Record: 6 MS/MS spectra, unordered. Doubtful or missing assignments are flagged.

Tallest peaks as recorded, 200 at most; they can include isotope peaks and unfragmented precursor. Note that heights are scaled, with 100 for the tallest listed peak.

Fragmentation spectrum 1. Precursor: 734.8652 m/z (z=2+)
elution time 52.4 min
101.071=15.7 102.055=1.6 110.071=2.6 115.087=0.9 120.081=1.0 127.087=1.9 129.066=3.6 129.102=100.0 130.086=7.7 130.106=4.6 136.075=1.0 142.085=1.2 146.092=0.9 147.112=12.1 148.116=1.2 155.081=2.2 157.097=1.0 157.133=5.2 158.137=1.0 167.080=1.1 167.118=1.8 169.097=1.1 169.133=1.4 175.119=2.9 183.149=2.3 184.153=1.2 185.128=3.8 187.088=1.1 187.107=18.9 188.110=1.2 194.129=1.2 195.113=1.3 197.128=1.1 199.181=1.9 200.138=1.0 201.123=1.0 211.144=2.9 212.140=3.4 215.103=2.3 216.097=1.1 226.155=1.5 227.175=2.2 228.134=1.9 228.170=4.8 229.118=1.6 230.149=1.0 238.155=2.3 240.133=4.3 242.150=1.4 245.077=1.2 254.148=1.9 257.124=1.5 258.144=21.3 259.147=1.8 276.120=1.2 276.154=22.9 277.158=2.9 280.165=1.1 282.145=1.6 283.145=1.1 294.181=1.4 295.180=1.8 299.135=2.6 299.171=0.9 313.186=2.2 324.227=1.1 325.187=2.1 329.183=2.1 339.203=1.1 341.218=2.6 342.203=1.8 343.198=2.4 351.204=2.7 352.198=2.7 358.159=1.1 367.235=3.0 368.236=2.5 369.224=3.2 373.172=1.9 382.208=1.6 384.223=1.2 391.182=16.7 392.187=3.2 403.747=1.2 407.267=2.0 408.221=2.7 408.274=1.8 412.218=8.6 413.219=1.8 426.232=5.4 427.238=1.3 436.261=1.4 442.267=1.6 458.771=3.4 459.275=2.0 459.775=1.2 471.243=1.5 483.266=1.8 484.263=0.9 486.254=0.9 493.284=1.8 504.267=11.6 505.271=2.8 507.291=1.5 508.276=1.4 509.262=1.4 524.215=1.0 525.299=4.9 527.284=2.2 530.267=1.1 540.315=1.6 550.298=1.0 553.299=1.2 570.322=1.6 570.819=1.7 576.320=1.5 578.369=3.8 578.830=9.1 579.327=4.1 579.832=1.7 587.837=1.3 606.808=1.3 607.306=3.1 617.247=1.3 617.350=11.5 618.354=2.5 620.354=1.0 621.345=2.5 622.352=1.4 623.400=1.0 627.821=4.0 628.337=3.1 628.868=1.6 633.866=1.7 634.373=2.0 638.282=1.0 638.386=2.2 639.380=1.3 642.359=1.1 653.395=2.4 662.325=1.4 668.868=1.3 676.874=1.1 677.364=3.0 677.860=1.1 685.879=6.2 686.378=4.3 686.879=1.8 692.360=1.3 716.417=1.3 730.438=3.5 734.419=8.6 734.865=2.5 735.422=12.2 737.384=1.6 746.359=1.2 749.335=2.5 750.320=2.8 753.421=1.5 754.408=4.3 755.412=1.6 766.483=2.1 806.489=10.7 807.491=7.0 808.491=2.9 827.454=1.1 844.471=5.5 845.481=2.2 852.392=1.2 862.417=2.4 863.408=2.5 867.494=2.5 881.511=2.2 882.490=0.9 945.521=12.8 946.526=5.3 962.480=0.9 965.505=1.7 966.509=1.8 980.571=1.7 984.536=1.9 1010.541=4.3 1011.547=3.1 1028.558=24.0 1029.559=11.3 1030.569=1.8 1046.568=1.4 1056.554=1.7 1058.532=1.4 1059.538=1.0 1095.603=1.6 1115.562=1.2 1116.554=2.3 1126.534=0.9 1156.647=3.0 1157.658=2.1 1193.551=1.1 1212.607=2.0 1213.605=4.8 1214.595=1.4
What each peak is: y1 +K 147.112, y2 +E 276.154, y3 +D 391.182, y4 +L 504.267, y5 +L 617.350, y6 +I 730.438, y7 +N 844.471, y8 +T 945.521, y9 +T(+79.97) 1126.534, y10^2 +K 627.821, y11^2 +V 677.364, b2 +DV 215.103, b3 +K 343.198, b4 +T(+79.97) 524.215, b7 +TNI 852.392, y1-H2O 129.102, y1-NH3 130.086, y2-H2O 258.144, y3-H2O 373.172, y4-H2O 486.254, y7-NH3 827.454, y9-H3PO4 1028.558, y10-H3PO4 1156.647, y10-H3PO4^2 578.830, b3-H2O 325.187, b4-H3PO4 426.232, b5-H3PO4 527.284, b7-H3PO4 754.408, b8-H3PO4 867.494, b9-H3PO4 980.571, b10-H3PO4 1095.603, a2 187.107, precursor-H3PO4^2 685.879, precursor^2 734.865, internal-IL-CO 199.181, internal-NI-CO 200.138, internal-LD-CO 201.123, internal-TN 216.097, internal-IL 227.175, internal-NI 228.134, internal-VK 228.170, internal-LD 229.118, internal-DE 245.077, internal-TNI 329.183, internal-NIL 341.218, internal-LLD 342.203, internal-LDE 358.159, internal-TNIL 442.267, internal-LLDE 471.243, E immonium 102.055, y1-H2O+i 130.106, y1+i 148.116, a2+i 188.110, y2-H2O+i 259.147, y2+i 277.158, y3+i 392.187, b4-H3PO4+i 427.238, y4+i 505.271, y10-H3PO4^2+i 579.327, y10-H3PO4^2+2i 579.832, y5+i 618.354, y11^2+i 677.860, precursor-H3PO4^2+i 686.378, precursor-H3PO4^2+2i 686.879, b7-H3PO4+i 755.412, y7+i 845.481, y8+i 946.526, y9-H3PO4+i 1029.559, y9-H3PO4+2i 1030.569, y10-H3PO4+i 1157.658
Leading candidate: DVKT(+79.97)TNILLDEK, 98%
Monoisotopic mass: 1467.7222 Da; Precursor mass error: -4.3 ppm

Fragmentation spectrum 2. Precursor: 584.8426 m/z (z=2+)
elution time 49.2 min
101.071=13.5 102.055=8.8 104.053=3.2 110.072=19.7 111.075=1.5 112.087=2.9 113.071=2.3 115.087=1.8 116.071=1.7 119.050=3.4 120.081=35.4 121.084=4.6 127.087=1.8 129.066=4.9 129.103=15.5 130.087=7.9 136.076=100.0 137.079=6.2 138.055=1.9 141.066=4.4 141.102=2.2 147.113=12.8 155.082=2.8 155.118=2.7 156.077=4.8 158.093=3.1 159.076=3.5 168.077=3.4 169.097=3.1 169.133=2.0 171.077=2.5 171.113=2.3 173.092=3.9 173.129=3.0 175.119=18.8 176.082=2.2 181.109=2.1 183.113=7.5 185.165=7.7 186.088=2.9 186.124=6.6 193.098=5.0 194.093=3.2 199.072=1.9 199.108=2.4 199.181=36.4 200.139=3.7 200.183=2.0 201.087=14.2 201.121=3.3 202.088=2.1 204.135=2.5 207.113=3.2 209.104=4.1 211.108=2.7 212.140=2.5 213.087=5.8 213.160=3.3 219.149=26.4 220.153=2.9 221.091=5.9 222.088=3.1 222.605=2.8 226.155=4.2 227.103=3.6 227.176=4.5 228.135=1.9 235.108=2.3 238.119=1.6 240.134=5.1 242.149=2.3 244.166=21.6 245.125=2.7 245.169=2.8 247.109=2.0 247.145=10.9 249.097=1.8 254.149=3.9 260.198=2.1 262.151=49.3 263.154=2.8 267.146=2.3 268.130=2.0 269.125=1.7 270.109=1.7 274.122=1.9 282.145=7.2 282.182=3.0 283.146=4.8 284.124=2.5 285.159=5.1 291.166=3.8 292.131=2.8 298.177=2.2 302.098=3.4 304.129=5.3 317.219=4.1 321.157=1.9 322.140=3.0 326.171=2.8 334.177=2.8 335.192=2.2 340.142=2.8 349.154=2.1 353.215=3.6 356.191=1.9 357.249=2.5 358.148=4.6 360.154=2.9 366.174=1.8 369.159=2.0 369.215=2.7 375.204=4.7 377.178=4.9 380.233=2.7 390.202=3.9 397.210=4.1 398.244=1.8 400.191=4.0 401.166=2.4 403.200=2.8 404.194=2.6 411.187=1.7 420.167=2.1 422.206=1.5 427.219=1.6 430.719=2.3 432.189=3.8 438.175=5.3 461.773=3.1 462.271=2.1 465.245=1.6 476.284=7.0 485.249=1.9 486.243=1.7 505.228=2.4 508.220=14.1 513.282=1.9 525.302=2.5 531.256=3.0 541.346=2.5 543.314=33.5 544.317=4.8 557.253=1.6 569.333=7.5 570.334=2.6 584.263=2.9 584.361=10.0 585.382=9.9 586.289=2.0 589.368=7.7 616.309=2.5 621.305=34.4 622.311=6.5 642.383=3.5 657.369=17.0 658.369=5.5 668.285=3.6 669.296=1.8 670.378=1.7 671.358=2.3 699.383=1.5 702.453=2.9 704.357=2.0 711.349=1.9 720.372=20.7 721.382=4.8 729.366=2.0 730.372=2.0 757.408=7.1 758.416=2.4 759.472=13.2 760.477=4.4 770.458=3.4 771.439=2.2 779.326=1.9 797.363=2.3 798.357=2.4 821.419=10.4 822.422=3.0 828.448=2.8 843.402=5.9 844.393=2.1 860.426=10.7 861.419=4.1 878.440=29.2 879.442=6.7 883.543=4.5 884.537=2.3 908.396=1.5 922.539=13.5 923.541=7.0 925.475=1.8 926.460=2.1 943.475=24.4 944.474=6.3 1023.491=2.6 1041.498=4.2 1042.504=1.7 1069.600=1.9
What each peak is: y1 +K 147.113, y2 +G 204.135, y3 +S 291.166, y4 +K(+57.02) 476.284, y5 +L 589.368, y6 +I 702.453, y7 +G 759.472, y8 +Y 922.539, y8^2 461.773, y9 +F 1069.600, b2 +VF 247.145, y1-H2O 129.103, y1-NH3 130.087, y2-H2O 186.124, a2 219.149, internal-YGI 334.177, F immonium 120.081, Y immonium 136.076, F immonium+i 121.084, Y immonium+i 137.079, a2+i 220.153, y8^2+i 462.271, y7+i 760.477, y8+i 923.541
Leading candidate: VFYGILK(+57.02)SGK, 75%; or something else, 25%

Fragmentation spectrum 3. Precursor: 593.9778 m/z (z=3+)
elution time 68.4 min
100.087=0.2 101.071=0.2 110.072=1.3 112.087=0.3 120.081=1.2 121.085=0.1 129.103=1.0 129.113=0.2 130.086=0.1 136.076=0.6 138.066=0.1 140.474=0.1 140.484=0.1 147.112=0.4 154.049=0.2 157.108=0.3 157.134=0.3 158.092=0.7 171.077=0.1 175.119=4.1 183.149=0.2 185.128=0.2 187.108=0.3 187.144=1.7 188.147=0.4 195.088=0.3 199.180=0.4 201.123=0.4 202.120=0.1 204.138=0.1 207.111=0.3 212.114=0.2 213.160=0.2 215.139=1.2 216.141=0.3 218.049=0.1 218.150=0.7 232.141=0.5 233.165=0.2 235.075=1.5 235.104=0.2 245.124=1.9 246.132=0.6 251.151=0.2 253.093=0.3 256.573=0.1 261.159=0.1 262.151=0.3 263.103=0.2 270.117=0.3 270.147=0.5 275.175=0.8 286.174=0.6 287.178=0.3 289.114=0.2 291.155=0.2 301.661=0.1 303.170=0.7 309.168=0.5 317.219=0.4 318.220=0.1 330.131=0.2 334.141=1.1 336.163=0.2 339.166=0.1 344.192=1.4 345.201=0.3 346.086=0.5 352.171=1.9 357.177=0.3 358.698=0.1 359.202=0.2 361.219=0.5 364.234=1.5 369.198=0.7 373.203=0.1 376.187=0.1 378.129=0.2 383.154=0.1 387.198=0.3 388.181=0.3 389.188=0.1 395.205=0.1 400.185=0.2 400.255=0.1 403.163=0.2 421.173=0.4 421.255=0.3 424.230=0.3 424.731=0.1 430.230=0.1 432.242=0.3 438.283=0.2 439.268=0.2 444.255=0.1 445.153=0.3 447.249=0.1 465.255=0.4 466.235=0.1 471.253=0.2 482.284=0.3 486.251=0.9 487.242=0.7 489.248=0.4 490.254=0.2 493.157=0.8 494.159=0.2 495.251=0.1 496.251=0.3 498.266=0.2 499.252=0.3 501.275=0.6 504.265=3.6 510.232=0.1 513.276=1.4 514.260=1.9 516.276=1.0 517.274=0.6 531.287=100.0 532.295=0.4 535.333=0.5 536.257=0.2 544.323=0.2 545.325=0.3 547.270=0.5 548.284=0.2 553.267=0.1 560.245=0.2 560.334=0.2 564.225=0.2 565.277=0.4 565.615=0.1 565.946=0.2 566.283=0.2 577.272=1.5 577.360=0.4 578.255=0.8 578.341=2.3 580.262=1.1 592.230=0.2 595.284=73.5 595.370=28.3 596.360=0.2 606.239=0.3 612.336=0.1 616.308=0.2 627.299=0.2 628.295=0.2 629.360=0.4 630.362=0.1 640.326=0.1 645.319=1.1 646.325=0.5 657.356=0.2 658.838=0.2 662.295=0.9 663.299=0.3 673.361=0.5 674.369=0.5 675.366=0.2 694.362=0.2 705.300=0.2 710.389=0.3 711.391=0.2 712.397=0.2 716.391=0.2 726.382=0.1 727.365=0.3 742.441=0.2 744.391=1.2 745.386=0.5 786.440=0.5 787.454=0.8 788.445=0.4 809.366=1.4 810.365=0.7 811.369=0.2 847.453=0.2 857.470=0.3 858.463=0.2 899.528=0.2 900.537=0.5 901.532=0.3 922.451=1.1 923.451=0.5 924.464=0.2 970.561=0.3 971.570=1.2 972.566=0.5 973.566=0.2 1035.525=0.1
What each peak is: y1 +K 147.112, y2 +A 218.150, y3 +V 317.219, y4 +D 432.242, y5 +D 547.270, y6 +D 662.295, y7 +F 809.366, y8 +L 922.451, y9 +L 1035.525, b6 645.319, b7 +V 744.391, b8 +L 857.470, b9 +L 970.561, y1-H2O 129.103, y1-NH3 130.086, y11-NH3^2 616.308, b7-H2O 726.382, b7-NH3 727.365, a2 201.123, a7 716.391, internal-VL 213.160, internal-LF-CO 233.165, internal-LF 261.159, internal-FD 263.103, internal-SSN 289.114, internal-DDV 330.131, internal-DDD 346.086, internal-LFD 376.187, internal-FDD 378.129, internal-SSNV 388.181, internal-DDDV 445.153, internal-FDDD 493.157, F immonium 120.081, F immonium+i 121.085, y3+i 318.220, internal-SSNV+i 389.188, internal-FDDD+i 494.159, b6+i 646.325, y6+i 663.299, y7+i 810.365, y7+2i 811.369, y8+i 923.451, b9+i 971.570, b9+2i 972.566, b9+3i 973.566
Leading candidate: DIKSSNVLLFDDDVAK selected as M+1, 90%
Monoisotopic mass: 1777.9098 Da

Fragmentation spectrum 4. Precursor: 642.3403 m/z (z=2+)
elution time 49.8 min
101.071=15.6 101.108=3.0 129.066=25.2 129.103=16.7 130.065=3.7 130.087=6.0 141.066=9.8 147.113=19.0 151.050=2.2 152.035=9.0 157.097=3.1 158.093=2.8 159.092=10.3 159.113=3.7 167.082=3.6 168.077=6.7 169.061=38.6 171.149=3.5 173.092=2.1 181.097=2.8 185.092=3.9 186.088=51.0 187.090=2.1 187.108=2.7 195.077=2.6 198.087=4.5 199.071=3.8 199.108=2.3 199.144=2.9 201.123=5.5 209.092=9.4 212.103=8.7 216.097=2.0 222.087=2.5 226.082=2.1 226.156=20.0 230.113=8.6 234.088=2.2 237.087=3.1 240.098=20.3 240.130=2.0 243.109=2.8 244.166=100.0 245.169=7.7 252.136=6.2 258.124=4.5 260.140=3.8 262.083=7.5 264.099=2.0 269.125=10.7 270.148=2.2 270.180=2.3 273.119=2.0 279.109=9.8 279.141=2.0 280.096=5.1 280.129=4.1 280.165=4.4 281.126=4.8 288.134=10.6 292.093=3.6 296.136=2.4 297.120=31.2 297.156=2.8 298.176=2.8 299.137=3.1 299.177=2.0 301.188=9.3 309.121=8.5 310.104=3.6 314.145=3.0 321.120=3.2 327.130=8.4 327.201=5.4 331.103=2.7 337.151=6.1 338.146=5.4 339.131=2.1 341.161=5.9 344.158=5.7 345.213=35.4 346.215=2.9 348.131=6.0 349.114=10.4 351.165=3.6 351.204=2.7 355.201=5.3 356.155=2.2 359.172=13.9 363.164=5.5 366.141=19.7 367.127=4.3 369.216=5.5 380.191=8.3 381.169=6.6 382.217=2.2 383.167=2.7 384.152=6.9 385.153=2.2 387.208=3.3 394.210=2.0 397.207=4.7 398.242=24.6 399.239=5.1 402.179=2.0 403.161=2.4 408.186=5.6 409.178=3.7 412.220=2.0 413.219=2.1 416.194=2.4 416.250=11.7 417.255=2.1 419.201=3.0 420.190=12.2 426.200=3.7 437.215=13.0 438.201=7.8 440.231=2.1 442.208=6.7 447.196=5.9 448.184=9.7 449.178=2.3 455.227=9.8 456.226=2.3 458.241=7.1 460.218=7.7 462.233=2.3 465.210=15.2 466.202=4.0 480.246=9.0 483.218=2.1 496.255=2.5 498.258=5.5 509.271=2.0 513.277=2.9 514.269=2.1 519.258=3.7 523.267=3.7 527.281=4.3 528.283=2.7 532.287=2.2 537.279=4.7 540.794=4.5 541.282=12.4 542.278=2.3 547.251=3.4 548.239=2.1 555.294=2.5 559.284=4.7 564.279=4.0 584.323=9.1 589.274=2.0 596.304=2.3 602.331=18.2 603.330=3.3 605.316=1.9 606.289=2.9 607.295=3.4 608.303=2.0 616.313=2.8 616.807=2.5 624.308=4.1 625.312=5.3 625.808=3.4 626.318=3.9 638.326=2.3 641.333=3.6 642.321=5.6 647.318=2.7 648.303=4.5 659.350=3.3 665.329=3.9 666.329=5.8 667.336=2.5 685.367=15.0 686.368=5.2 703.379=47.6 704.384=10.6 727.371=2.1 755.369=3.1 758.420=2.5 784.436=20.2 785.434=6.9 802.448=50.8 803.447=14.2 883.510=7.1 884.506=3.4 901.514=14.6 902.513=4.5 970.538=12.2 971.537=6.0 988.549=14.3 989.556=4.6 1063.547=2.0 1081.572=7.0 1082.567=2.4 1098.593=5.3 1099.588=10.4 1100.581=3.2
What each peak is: y1 +K 147.113, y2 +P 244.166, y3 +T 345.213, y4 +A 416.250, y5 +W 602.331, y6 +T 703.379, y7 +V 802.448, y8 +V 901.514, y9 +S(-18.01) 970.538, y10 +Q 1098.593, b2 +GQ 186.088, b3 +Q 314.145, b4 +S(-18.01) 383.167, y1-H2O 129.103, y1-NH3 130.087, y2-H2O 226.156, y3-H2O 327.201, y4-H2O 398.242, y5-H2O 584.323, y6-H2O 685.367, y7-H2O 784.436, y8-H2O 883.510, y10-NH3 1081.572, y10-H2O^2 540.794, y11-NH3^2 605.316, b2-H2O 168.077, b2-NH3 169.061, b3-H2O 296.136, b3-NH3 297.120, b4-NH3 366.141, b5-NH3 465.210, b6-NH3 564.279, b7-NH3 665.329, a2 158.093, internal-VV-CO 171.149, internal-AT 173.092, internal-TP-H2O 181.097, internal-QS(-18.01) 198.087, internal-TP 199.108, internal-VV 199.144, internal-VT 201.123, internal-WA 258.124, internal-TW-CO 260.140, internal-TW 288.134, internal-QS(-18.01)V 297.156, internal-TWA-H2O 341.161, internal-TWA 359.172, internal-S(-18.01)VVT 369.216, internal-WATP 456.226, internal-VTWA 458.241, internal-TWAT 460.218, Q immonium 101.071, K immonium 101.108, W immonium 159.092, b2+i 187.090, y2+i 245.169, y3+i 346.215, y4+i 417.255, y5+i 603.330, y6-H2O+i 686.368, y6+i 704.384, y7-H2O+i 785.434, y7+i 803.447, y8-H2O+i 884.506, y8+i 902.513, y9+i 971.537, y10-NH3+i 1082.567
Leading candidate: GQQS(-18.01)VVTWATPK, 80%; or something else, 20%

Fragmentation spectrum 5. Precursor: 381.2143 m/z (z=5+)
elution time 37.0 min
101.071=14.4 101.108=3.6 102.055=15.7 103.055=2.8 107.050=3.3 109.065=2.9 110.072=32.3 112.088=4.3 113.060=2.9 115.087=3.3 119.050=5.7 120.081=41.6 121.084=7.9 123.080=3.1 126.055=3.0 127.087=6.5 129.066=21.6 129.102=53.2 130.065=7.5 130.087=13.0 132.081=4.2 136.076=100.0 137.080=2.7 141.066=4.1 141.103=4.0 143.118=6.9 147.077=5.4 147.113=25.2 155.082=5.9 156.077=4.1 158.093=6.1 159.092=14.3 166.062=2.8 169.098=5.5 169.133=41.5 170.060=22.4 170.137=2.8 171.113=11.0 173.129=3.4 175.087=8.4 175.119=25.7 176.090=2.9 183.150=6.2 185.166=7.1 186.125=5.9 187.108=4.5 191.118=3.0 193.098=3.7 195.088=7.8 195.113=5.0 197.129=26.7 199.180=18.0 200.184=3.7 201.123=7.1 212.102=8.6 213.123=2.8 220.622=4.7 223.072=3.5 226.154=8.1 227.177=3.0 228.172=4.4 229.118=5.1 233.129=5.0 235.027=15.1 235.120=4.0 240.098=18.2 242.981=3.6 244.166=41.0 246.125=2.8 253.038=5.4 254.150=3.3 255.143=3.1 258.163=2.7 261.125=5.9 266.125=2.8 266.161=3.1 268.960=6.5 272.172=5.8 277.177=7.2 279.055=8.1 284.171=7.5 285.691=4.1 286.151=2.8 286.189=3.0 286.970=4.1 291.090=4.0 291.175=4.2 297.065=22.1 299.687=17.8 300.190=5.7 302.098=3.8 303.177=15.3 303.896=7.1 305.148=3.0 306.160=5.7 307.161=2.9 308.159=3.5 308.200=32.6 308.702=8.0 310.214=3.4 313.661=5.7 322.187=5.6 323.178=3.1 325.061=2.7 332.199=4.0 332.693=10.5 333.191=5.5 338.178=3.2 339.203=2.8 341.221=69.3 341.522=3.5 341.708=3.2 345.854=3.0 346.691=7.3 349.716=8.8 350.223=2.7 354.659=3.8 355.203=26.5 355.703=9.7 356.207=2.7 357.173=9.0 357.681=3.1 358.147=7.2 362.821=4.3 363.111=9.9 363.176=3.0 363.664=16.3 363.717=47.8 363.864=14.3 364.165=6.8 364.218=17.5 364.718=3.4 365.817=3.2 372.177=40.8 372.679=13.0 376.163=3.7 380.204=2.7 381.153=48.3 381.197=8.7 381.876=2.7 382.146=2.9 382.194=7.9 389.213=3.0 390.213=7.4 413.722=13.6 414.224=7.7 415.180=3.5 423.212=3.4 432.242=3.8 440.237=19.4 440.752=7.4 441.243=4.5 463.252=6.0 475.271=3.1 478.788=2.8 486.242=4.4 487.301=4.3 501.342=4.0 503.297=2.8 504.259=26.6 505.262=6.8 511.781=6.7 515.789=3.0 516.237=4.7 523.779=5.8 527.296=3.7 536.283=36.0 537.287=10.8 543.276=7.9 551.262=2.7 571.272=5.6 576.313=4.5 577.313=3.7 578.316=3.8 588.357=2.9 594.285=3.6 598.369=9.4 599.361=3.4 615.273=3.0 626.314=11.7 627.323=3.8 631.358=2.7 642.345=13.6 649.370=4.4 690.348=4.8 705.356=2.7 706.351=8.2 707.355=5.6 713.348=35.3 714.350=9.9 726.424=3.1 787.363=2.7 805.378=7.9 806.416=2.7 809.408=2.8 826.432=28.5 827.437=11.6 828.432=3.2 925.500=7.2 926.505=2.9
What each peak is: y1 +R 175.119, y2 +Q 303.177, y3 +H 440.237, y3^2 220.622, y4 +W 626.314, y4^2 313.661, y5 +S 713.348, y6 +L 826.432, y6^2 413.722, y7 +V 925.500, y7^2 463.252, y8^2 +P 511.781, y8^3 341.522, b2 +KG 186.125, b6 598.369, b6^2 299.687, b7 +Q 726.424, b7^2 363.717, b9^2 +PG 440.752, y1-NH3 158.093, y2-NH3 286.151, y3-NH3 423.212, y4-NH3^2 305.148, y6-NH3 809.408, b2-NH3 169.098, b6-NH3^2 291.175, b7-NH3^2 355.203, b9-NH3^2 432.242, a1 101.108, internal-GPV 254.150, internal-VLS 300.190, internal-PVL 310.214, Q immonium 101.071, H immonium 110.072, R-NH3 immonium 112.088, W immonium 159.092, b7-NH3^2+i 355.703, b7-NH3^2+2i 356.207, b7^2+i 364.218, b7^2+2i 364.718, y6^2+i 414.224, y3+i 441.243, y4+i 627.323, y5+i 714.350, y6+i 827.437, y7+i 926.505
Leading candidate: KGVK(+57.02)GAQPGPVLSWHQR, 65%; or something else, 35%

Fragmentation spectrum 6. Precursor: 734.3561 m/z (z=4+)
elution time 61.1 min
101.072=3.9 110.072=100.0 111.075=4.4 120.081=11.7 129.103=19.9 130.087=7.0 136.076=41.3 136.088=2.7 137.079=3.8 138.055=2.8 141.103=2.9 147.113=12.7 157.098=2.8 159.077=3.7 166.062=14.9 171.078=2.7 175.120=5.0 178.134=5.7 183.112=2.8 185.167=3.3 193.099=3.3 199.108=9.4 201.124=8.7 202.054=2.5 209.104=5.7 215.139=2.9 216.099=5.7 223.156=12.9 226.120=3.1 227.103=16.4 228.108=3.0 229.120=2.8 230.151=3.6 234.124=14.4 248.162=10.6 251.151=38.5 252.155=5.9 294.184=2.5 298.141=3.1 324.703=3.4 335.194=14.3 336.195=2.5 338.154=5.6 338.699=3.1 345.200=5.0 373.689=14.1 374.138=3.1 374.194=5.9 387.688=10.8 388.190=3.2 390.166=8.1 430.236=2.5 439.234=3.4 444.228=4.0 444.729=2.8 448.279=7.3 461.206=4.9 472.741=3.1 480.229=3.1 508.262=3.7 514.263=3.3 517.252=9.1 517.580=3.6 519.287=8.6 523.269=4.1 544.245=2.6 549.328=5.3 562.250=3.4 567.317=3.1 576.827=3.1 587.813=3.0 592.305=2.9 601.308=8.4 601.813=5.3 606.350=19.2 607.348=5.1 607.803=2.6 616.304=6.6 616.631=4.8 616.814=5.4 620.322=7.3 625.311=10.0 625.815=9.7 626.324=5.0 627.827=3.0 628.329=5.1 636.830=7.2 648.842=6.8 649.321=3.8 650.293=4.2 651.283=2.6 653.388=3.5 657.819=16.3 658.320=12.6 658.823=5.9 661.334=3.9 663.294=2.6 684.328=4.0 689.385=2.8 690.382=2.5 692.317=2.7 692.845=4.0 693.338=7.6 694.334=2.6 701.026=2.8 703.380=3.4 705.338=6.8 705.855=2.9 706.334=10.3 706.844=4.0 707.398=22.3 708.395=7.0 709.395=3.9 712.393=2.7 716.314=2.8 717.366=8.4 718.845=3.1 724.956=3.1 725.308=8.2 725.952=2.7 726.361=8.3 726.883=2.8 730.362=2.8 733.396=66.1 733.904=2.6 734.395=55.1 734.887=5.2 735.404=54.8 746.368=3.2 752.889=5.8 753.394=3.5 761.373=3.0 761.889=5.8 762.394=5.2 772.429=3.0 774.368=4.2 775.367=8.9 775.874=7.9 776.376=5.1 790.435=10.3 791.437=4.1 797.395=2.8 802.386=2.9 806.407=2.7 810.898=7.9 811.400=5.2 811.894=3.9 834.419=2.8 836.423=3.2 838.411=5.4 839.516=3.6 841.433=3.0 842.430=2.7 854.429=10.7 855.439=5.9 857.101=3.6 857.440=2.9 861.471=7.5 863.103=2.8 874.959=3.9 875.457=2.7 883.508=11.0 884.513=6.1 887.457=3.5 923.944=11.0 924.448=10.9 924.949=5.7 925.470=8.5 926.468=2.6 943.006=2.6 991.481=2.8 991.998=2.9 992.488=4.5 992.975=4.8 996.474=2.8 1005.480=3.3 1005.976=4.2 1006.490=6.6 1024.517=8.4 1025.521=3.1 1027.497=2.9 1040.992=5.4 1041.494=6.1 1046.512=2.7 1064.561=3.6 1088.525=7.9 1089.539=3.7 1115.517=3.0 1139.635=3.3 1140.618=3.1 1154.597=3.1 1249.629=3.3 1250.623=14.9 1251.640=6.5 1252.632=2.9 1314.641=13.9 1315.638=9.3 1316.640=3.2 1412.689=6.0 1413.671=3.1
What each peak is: y1 +K 147.113, y2 +T 248.162, y3 +S 335.194, y4 +L 448.279, y5 +T 549.328, y6 +G 606.350, y7 +T 707.398, y8 +M(+15.99) 854.429, y9 +A 925.470, y10 +Y 1088.525, y12 +PE 1314.641, y12^2 657.819, y13^2 +A 693.338, b2 +LH 251.151, b5^2 +ST(+79.97)R 338.154, b6 +V 774.368, b6^2 387.688, b7 +L 887.457, b7^2 444.228, b8^2 +G 472.741, b9^2 +T 523.269, b11 +FG 1249.629, b11^2 625.311, b12 +Y 1412.689, b12^2 706.844, b13^2 +H 775.367, b13^3 517.252, b14^2 +A 810.898, b16^2 +PE 923.944, b16^3 616.304, b17^2 +Y 1005.480, b18^2 +A 1040.992, y1-H2O 129.103, y1-NH3 130.087, y2-H2O 230.151, y7-H2O 689.385, y7-H2O^2 345.200, y8-CH4SO 790.435, y8-H2O 836.423, y9-CH4SO 861.471, y13-CH4SO^2 661.334, y13-H2O^2 684.328, b6-H3PO4^2 338.699, b9-H2O^2 514.263, b14-NH3^2 802.386, b16-H3PO4^2 874.959, b17-H2O^2 996.474, b18-H3PO4^2 991.998, a2 223.156, internal-GT 159.077, internal-LS-H2O 183.112, internal-PE-CO 199.108, internal-LS 201.124, internal-HA 209.104, internal-TL 215.139, internal-PE 227.103, internal-APE 298.141, internal-PEY 390.166, internal-APEY 461.206, H immonium 110.072, F immonium 120.081, Y immonium 136.076, H immonium+i 111.075, Y immonium+i 137.079, internal-PE+i 228.108, b2+i 252.155, y3+i 336.195, b6^2+i 388.190, b7^2+i 444.729, y6+i 607.348, b11^2+i 625.815, y12^2+i 658.320, y12^2+2i 658.823, y7+i 708.395, y7+2i 709.395, b13^2+i 775.874, b13^2+2i 776.376, y8-CH4SO+i 791.437, b14^2+i 811.400, b14^2+2i 811.894, y8+i 855.439, b16-H3PO4^2+i 875.457, b16^2+i 924.448, b16^2+2i 924.949, y9+i 926.468, b17^2+i 1005.976, b18^2+i 1041.494, y12+i 1315.638, y12+2i 1316.640
Leading candidate: LHST(+79.97)RVLGTFGYHAPEYAM(+15.99)TGTLSTK, 50%; or LHS(+79.97)TRVLGTFGYHAPEYAM(+15.99)TGTLSTK, 45%

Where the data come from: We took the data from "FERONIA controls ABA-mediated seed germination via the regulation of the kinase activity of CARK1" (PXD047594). Organism of origin: Arabidopsis thaliana. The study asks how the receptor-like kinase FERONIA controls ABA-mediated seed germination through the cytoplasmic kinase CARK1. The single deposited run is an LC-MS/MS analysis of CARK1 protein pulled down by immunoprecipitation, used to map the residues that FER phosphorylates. IP pull-down proteins on beads denatured in GdmCl, filter-aided trypsin digestion (10 kDa), C18 stage-tip desalting; nanoLC C18 90 min gradient on Q Exactive HF-X, positive DDA top-20 HCD. Peptides were generated by digestion with trypsin. The method of fragmentation was HCD.